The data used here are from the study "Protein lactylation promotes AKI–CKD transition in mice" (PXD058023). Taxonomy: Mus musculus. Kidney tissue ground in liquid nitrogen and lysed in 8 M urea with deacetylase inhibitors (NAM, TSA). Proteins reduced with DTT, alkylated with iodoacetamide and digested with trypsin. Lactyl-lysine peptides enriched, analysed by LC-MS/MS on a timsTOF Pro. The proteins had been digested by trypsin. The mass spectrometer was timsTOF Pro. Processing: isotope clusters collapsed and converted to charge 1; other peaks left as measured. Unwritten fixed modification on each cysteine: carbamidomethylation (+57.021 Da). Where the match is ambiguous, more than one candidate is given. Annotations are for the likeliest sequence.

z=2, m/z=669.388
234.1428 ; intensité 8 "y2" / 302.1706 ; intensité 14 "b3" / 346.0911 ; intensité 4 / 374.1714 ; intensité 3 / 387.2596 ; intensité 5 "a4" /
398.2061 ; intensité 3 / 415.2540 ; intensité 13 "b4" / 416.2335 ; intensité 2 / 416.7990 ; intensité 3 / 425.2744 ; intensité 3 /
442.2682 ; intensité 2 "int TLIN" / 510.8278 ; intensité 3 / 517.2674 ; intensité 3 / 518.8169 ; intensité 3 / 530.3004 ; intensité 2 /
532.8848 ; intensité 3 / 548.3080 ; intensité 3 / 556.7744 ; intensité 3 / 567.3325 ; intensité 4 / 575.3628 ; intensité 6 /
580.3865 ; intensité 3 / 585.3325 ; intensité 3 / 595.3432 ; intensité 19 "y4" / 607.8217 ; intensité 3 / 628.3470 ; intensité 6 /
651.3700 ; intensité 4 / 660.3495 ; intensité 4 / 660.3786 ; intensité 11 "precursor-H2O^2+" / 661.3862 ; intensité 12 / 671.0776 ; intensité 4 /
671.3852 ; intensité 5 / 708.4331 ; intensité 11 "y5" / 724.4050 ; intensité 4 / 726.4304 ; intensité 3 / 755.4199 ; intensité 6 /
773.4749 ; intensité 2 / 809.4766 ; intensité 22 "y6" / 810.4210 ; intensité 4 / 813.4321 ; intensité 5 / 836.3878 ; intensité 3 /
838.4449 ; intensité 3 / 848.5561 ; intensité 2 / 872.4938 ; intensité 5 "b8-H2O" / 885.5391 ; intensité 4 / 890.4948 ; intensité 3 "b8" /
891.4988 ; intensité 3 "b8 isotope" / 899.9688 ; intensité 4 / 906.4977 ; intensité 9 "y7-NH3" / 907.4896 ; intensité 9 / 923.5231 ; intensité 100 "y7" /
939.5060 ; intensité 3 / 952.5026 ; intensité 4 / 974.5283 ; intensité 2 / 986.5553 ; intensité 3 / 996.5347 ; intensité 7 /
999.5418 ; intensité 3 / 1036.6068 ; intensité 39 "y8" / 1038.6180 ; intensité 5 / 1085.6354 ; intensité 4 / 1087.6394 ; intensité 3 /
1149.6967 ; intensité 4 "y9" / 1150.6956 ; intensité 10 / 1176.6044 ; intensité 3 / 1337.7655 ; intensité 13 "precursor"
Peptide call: STLINTLFK(+86.04)SK (0.85)
Mods: hydroxyisobutyrylation on K9 | Formula: C61H104N14O19 | Monoisotopic mass: 1336.7602 Da | Bonds covered: 8 of 10 | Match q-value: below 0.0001 | Protein: Septin-9 (Septin9, Q80UG5) | Location: 310-320 | Species: Mus musculus